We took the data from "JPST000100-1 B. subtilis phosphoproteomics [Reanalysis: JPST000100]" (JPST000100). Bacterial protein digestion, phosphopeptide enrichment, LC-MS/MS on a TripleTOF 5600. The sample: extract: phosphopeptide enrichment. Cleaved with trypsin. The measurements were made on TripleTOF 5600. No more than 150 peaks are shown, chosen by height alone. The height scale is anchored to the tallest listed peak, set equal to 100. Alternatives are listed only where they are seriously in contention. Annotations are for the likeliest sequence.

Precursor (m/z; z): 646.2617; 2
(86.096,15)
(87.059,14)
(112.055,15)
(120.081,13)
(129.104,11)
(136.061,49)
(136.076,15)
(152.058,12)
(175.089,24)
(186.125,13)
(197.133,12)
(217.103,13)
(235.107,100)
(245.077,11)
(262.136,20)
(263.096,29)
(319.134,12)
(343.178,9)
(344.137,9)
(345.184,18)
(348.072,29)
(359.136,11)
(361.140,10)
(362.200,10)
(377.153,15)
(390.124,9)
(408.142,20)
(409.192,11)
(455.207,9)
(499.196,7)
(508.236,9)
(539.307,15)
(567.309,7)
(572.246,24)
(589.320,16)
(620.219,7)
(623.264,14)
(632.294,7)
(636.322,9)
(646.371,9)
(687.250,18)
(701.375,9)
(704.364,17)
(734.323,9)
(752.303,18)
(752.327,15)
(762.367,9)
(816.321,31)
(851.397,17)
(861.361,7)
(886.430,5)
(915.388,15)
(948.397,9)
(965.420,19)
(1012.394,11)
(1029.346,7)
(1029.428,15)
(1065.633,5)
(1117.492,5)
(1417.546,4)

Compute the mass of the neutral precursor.
1290.509 Da. Working: subtract the proton mass 1.00728 from the m/z, then multiply by 2.

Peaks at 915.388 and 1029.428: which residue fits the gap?
The residue mass of asparagine (N) is 114.043, which matches the gap of 114.040.

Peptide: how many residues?
Residue count: 10.

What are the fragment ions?
y2 +DK: 262.136
y4 +YM[Oxidation]: 572.246
y5(2+) +D: 344.137
y6 +E: 816.321
y7 +V: 915.388
y8 +N: 1029.428
b3 +DFN: 377.153
y1-18: 129.104
y8-17: 1012.394
b3-18: 359.136
a2: 235.107
internal-EDY: 408.142
imm F: 120.081
imm Y: 136.076

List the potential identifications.
DFNVEDYM[Oxidation]DK
Confidence: 99%